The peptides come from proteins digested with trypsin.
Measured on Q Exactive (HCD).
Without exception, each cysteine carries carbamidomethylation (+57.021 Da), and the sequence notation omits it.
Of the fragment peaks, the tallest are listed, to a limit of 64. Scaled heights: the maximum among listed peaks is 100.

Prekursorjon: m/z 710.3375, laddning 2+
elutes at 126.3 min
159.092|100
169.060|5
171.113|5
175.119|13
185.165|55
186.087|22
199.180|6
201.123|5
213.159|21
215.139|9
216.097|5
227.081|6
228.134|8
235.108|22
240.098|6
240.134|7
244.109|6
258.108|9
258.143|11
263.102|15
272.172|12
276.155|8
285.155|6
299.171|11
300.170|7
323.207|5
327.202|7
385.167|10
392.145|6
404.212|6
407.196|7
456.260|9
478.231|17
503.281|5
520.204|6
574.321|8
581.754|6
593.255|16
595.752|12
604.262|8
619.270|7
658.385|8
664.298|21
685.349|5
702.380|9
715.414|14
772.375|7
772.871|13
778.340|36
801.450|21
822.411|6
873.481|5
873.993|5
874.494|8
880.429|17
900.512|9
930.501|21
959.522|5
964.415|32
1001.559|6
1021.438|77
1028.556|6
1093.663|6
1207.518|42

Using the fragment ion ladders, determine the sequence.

From precursor m/z 710.3375 and charge 2+, the neutral mass comes to 1418.660 Da.

With water plus a proton (19.018) as the starting point, the y ladder from the C-terminus reads:
y2 276.155: +257.137 = a mass that would fit E + K, or R + T
y3 407.196: +131.041 = M
y4 478.231: +71.035 = A
y5 593.255: +115.024 = D
y6 664.298: +71.043 = A
y7 778.340: +114.042 = N
y8 964.415: +186.075 = W
y9 1021.438: +57.023 = G
y10 1207.518: +186.080 = W
Final y -> MH+: 212.15 = a mass that would fit L/I + V

For the b series, read from the N-terminus and start from a proton (1.007):
b2 213.159: +212.152 = a mass that would fit L/I + V
b4 456.260: +243.101 = a mass that would fit D + Q, or E + N, or G + W

Together the steps give [212.152 Da]WGWNADAM[257.137 Da], with each open stretch written as its mass.

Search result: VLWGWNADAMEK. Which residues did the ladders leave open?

The gap of 212.152 is VL, calculated 212.152.
The gap of 257.137 is EK, calculated 257.138.
Its calculated mass is 1418.665 Da, and the precursor gives 1418.660.

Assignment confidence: confident, 99%
Matched peaks: 159.092 (imm W), 185.165 (a2), 186.087 (NA internal), 213.159 (b2), 244.109 (WG internal), 258.108 (ADA internal), 258.143 (y2-H2O), 276.155 (y2), 300.170 (LW internal), 407.196 (y3), 456.260 (b4), 478.231 (y4), 593.255 (y5), 595.752 (y10-NH3(2+)), 604.262 (y10(2+)), 664.298 (y6), 778.340 (y7), 964.415 (y8), 1021.438 (y9), 1207.518 (y10)